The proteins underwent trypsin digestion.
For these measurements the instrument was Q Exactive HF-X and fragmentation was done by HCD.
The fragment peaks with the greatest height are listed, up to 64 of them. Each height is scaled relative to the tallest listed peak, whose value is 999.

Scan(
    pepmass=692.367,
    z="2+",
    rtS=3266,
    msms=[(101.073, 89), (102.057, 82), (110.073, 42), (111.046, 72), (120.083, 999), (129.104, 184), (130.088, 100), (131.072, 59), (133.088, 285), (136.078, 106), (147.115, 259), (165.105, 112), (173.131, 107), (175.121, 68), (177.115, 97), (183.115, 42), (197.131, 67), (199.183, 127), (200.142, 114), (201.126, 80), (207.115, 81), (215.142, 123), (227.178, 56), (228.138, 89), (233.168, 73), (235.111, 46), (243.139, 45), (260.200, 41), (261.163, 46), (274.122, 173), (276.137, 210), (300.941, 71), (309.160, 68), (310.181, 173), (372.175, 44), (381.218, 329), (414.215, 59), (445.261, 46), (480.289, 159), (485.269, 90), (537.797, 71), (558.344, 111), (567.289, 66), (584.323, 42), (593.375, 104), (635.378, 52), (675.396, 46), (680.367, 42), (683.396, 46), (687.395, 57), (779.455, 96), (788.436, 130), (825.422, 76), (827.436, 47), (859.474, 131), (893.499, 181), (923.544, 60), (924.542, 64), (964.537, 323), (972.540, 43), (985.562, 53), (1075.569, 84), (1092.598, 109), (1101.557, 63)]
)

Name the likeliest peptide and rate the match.
1. GSFQANWLVAYK	confident, 99%

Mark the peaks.
120.083 -> imm(F); 381.218 -> y3; 964.537 -> y8; 147.115 -> y1; 276.137 -> FQ internal; 129.104 -> y1-H2O; 893.499 -> y7; 310.181 -> y2; 274.122 -> b3-H2O; 480.289 -> y4; 1092.598 -> y9; 136.078 -> imm(Y); 593.375 -> y5; 130.088 -> y1-NH3; 779.455 -> y6; 101.073 -> imm(Q); 1075.569 -> y9-NH3; 207.115 -> SF-CO internal; 235.111 -> SF internal

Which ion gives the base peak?
The peak at m/z 120.083 is assigned to imm(F), which represents the immonium ion of phenylalanine.

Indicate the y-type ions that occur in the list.
y1, y2, y3, y4, y5, y6, y7, y8 and y9.